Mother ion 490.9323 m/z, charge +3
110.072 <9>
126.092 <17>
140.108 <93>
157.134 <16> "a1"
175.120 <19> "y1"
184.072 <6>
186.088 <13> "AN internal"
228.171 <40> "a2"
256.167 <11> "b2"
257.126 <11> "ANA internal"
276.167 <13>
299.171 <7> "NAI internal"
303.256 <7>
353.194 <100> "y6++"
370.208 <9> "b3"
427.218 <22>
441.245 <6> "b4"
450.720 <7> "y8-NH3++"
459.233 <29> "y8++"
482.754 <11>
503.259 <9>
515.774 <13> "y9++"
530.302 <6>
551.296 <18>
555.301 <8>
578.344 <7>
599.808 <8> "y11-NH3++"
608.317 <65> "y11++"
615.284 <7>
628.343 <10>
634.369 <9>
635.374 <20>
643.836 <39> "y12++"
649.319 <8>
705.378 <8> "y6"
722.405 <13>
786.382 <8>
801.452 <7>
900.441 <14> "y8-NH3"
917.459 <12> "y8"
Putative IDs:
#1 K[Propionyl]ANAIPDGPRGYR, medium
#2 [Propionyl]-KANAIPDGPRGYR, very low
Same sequence; the site is what is uncertain.
Protein: Tyrosine--tRNA ligase, mitochondrial (YARS2, Q9Y2Z4)
Protein positions: 415-427
Protein's organism: Homo sapiens

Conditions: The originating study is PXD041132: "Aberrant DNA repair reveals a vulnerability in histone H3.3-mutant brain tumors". Source species: Homo sapiens. Conditions of this sample: strain: U2OS; material: cells (histone gel bands from total extract). The enzyme used for digestion was trypsin. The fragmentation method was HCD, and the measurements were made on Q Exactive HF.